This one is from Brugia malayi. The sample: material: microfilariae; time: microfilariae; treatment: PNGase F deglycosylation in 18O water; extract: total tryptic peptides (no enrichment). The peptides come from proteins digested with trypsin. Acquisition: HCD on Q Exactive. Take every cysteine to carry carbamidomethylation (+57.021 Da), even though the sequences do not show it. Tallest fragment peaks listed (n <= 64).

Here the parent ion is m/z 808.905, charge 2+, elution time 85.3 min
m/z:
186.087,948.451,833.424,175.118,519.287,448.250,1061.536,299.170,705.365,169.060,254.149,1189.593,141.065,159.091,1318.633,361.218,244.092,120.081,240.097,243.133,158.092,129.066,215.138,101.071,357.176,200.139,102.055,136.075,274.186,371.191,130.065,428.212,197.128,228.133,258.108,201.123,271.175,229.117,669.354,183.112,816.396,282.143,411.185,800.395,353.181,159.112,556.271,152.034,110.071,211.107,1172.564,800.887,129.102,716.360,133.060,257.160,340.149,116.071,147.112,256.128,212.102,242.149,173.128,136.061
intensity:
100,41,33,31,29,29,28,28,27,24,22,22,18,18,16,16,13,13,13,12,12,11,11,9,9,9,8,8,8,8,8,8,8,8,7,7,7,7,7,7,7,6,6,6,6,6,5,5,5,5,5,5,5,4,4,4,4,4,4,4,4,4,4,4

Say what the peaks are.
* 175.118 = y1
* 274.186 = y2
* 361.218 = y3
* 448.250 = y4
* 519.287 = y5
* 705.365 = y6
* 833.424 = y7
* 948.451 = y8
* 1061.536 = y9
* 1189.593 = y10
* 1318.633 = y11
* 716.360 = y12^2+
* 186.087 = b2
* 299.170 = b3
* 428.212 = b4
* 556.271 = b5
* 669.354 = b6
* 257.160 = y2-NH3
* 816.396 = y7-NH3
* 1172.564 = y10-NH3
* 169.060 = b2-NH3
* 282.143 = b3-NH3
* 411.185 = b4-NH3
* 158.092 = a2
* 271.175 = a3
* 800.395 = precursor-NH3^2+
* 200.139 = internal-NI-CO
* 201.123 = internal-LD-CO
* 215.138 = internal-IE-CO
* 228.133 = internal-NI
* 229.117 = internal-LD
* 240.097 = internal-EQ-H2O
* 242.149 = internal-QL
* 243.133 = internal-IE
* 244.092 = internal-DQ
* 258.108 = internal-EQ
* 353.181 = internal-IEQ-H2O
* 357.176 = internal-NIE
* 371.191 = internal-IEQ
* 101.071 = Imm-Q
* 102.055 = Imm-E
* 159.091 = Imm-W

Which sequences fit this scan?
ANIEQLDQWASSVR [almost certain]

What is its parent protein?
BMA-RPN-5 (bma-rpn-5, A0A0H5S2V0), residues 447 to 460.

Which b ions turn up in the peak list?
b2, b3, b4, b5 and b6.

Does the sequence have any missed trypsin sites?
None present.

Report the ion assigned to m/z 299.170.
m/z 299.170 is labelled b3, which refers to the first 3 residues (ANI), charge 1+.